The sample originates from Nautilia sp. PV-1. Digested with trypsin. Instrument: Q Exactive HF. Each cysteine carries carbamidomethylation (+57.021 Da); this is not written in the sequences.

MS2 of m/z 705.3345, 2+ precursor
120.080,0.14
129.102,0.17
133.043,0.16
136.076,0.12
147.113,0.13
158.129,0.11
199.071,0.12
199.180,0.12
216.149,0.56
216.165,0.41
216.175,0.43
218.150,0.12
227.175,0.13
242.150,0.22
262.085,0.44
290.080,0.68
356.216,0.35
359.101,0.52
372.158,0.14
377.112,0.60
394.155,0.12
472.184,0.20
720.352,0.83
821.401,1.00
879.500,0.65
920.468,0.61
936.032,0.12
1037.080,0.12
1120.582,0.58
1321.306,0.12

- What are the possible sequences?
  CESLVTPEEFAK
Confidence in the match: 99%

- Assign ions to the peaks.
  y1+ at 147.113, y2+ at 218.150, y6+ at 720.352, y7+ at 821.401, y8+ at 920.468, y10+ at 1120.582, b2+ at 290.080, b3+ at 377.112, y1-H2O+ at 129.102, b3-H2O+ at 359.101, b4-H2O+ at 472.184, a1+ at 133.043, a2+ at 262.085, imm. F at 120.080

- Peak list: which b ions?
  b2 and b3.